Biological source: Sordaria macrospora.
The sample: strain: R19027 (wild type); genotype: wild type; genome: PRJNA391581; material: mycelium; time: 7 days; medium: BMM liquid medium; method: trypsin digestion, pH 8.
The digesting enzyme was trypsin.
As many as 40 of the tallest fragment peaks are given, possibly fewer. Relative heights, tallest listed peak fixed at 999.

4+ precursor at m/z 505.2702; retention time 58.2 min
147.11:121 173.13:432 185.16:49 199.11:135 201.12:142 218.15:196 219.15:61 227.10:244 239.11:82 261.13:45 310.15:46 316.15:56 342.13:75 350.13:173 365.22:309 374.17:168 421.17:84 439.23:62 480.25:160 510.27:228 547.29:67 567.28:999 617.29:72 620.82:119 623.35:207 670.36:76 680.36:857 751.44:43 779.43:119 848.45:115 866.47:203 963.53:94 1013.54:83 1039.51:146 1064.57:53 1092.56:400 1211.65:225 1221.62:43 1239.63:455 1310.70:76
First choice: SITHALKDPEFVISDFAK - near certain, 99%
Mods: none
From protein: Ubiquitin-activating enzyme E1 1 (SMACR_01774, A0A8S9A3E3)
Labelled peaks:
| m/z | ion |
|---|---|
| 147.11 | y1 |
| 173.13 | a2 |
| 199.11 | internal-PE-CO |
| 201.12 | b2 |
| 218.15 | y2 |
| 227.10 | internal-PE |
| 239.11 | internal-TH |
| 310.15 | internal-THA |
| 316.15 | internal-ISD |
| 342.13 | internal-DPE |
| 350.13 | internal-SDF |
| 365.22 | y3 |
| 374.17 | internal-PEF |
| 421.17 | internal-SDFA |
| 439.23 | b4 |
| 480.25 | y4 |
| 510.27 | b5 |
| 567.28 | y5 |
| 623.35 | b6 |
| 680.36 | y6 |
| 751.44 | b7 |
| 779.43 | y7 |
| 848.45 | b8-H2O |
| 866.47 | b8 |
| 1064.57 | a10 |
| 1092.56 | b10 |
| 1221.62 | b11-H2O |
| 1239.63 | b11 |